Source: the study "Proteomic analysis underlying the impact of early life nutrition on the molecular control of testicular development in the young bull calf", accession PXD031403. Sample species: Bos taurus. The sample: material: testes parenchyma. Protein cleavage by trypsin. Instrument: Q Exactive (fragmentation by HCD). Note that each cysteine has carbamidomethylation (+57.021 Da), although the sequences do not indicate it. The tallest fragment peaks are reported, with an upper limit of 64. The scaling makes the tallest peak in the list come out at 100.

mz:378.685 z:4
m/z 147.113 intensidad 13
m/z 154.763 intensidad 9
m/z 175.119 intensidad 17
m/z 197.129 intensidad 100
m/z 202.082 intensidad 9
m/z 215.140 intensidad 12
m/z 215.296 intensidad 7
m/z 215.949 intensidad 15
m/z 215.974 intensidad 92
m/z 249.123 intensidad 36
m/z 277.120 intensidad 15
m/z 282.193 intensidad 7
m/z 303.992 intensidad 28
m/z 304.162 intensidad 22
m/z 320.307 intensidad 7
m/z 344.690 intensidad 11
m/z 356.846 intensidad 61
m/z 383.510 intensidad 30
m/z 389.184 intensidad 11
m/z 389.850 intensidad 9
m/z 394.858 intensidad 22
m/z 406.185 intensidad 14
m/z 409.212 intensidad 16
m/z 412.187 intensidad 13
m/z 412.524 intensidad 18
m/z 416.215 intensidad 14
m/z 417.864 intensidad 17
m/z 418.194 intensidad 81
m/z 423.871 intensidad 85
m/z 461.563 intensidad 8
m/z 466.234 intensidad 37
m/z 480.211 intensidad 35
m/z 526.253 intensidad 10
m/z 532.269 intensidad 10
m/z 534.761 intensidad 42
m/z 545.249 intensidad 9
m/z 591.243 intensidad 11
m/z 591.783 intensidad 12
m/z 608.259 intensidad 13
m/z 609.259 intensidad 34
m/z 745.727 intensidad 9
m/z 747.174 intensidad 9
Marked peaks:
| m/z | ion |
|---|---|
| 175.119 | y1 +R |
| 304.162 | y2 +E |
| 532.269 | y4 +VE |
| 344.690 | y5++ +R |
| 409.212 | y6++ +E |
| 466.234 | y7++ +N |
| 534.761 | y8++ +H |
| 356.846 | y8+++ |
| 591.783 | y9++ +N |
| 394.858 | y9+++ |
| 423.871 | y10+++ +S |
| 461.563 | y11+++ +L |
| 526.253 | y8-NH3++ |
| 215.140 | a2 |
Suggested sequence: ELSNHNERVEER (99%)
Observed mass: 1510.711 Da
Residues whose order the peaks leave open: V9-E10